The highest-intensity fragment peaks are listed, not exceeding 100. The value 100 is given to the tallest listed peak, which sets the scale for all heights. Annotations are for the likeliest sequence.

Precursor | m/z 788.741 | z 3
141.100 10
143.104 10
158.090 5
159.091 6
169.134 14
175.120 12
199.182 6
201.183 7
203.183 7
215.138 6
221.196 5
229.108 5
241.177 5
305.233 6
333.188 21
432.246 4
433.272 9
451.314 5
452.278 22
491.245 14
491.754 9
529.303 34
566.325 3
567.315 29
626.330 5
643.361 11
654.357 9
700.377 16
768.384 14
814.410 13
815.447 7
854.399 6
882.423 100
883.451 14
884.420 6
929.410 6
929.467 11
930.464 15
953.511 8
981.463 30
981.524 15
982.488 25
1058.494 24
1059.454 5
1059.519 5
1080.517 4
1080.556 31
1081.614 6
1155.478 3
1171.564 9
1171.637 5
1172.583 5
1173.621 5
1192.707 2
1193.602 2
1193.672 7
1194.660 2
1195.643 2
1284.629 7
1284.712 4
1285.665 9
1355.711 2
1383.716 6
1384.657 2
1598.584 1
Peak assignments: 175.120 = y1 +R, 333.188 = y3 +GT, 529.303 = y5 +PV, 643.361 = y6 +N, 700.377 = y7 +G, 814.410 = y8 +N, 1058.494 = y10 +ED, 1171.564 = y11 +I, 1284.629 = y12 +L, 1383.716 = y13 +V, 452.278 = b1 +[iTRAQ8plex]-F, 567.315 = b2 +D, 768.384 = b4 +SN, 882.423 = b5 +N, 1080.556 = b7 +VV, 158.090 = y1-NH3, 626.330 = y6-NH3
Proposed peptides: {"[iTRAQ8plex]-FDSNNVVLIEDNGNPVGTR": "secure, 99%"}
PTMs: an iTRAQ 8-plex tag on the N-terminus
Elemental formula: C94[13C]7H162N29[15N]O35
Backbone bonds with an ion: 14 of 18
Protein: Large ribosomal subunit protein uL14m (MRPL14, Q6P1L8)
Species: Homo sapiens
Neutral mass: 2363.201 Da
Residues the ladder does not order: S3-N4, E10-D11, P15-V16, G17-T18

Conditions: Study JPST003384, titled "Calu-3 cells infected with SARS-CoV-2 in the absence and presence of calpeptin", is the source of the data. The origin of the sample is Homo sapiens. Conditions of this sample: strain: Calu-3; material: cells. Digestion of the proteins employed trypsin. Data acquired on TripleTOF 5600.